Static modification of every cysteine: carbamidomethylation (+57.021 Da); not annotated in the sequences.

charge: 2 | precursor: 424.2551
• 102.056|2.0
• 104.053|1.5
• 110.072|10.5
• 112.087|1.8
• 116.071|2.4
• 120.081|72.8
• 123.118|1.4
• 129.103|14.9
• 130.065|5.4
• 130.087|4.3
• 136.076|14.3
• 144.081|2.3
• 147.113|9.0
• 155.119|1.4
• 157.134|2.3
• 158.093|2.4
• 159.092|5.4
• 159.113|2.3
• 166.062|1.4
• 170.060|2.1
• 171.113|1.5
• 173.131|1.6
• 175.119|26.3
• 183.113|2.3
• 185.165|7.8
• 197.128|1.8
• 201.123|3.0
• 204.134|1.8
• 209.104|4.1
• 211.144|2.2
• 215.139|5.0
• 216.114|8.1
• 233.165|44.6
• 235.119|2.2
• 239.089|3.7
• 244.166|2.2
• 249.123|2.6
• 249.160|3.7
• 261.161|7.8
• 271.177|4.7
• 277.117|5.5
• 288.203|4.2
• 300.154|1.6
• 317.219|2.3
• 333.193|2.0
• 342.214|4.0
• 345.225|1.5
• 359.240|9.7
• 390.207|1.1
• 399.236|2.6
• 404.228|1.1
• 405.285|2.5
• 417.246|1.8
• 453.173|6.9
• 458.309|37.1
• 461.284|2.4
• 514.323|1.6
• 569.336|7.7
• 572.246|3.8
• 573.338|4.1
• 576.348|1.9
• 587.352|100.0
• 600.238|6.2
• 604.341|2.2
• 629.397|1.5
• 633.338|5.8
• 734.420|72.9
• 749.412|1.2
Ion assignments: imm. E (102.056), imm. R-NH3 (112.087), imm. F (120.081), y1-NH3+ (158.093), int VA (171.113), y1+ (175.119), a2+ (233.165), int FE-CO (249.123), b2+ (261.161), y2-NH3+ (271.177), int FE (277.117), y2+ (288.203), int EVA (300.154), y3-NH3+ (342.214), y3+ (359.240), b3+ (390.207), y4+ (458.309), y5-H2O+ (569.336), y5+ (587.352), y6+ (734.420)
Likeliest peptide: IFEVALR, firm
Mods: none
Monoisotopic mass: 846.4963 Da
Mass error: -0.8 ppm
Protein match: Nucleoporin (Tb07.22O10.260, Q57XP4)
Protein positions: 951-957
Taxon: Trypanosoma brucei
Order not shown by the fragments: none

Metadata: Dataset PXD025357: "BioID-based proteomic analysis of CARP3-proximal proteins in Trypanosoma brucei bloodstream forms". The sample originates from Trypanosoma brucei. The sample: material: cells; time: bloodstream form. Protein cleavage by trypsin. Acquired on Q Exactive. Fragment m/z values are singly charged equivalents where a charge could be assigned, and as recorded otherwise.